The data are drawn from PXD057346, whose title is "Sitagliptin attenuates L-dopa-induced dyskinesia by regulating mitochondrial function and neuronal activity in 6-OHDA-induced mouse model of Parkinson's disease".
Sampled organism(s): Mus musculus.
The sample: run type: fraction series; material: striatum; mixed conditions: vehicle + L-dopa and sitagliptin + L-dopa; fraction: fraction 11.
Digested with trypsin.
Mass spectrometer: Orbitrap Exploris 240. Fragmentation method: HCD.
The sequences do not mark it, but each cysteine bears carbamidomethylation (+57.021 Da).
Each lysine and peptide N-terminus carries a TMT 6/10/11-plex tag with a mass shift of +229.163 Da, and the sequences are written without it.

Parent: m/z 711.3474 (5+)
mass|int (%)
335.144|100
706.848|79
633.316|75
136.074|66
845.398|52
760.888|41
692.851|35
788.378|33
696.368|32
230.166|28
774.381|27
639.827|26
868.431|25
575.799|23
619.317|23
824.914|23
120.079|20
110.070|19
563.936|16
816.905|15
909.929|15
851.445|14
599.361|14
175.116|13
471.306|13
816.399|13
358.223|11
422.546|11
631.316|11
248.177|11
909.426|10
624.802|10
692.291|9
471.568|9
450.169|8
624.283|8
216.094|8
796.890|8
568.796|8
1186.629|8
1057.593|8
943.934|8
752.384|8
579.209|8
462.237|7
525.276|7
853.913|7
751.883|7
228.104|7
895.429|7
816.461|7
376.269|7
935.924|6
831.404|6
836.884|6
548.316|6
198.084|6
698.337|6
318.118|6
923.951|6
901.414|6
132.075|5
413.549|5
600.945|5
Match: QLQHDREEFYNQSQELQTKLEDCR
Confidence in the match: firm
Formula: C145[13C]8H240N42[15N]2O51S | Calculated monoisotopic mass: 3551.7469 Da | Intensity explained: 81% | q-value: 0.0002 | Protein match: Hamartin (Tsc1, Q9EP53) | Species: Mus musculus
Assigned peaks: 110.070: imm H | 120.079: imm F | 136.074: imm Y | 175.116: y1 | 198.084: internal-QS-H2O | 216.094: internal-QS | 230.166: intact tag | 318.118: y2-NH3 | 335.144: y2 | 358.223: b1 | 422.546: b8(3+) | 450.169: y3 | 471.306: b2 | 471.568: b9(3+) | 525.276: y6(2+) | 563.936: b11(3+) | 568.796: b7(2+) | 575.799: y7(2+) | 579.209: y4 | 599.361: b3 | 624.802: b8-NH3(2+) | 631.316: y8-NH3(2+) | 633.316: b8(2+) | 639.827: y8(2+) | 692.291: y5 | 696.368: y9(2+) | 698.337: b9-NH3(2+) | 706.848: b9(2+) | 751.883: y10-H2O(2+) | 752.384: y10-H2O(2+) iso1 | 760.888: y10(2+) | 788.378: b10(2+) | 816.399: y11-NH3(2+) | 816.905: y11-NH3(2+) iso1 | 824.914: y11(2+) | 836.884: b11-NH3(2+) | 845.398: b11(2+) | 851.445: b5 | 868.431: y12(2+) | 909.426: b12(2+) | 909.929: b12(2+) iso1 | 923.951: y13-NH3(2+) | 943.934: b13-H2O(2+)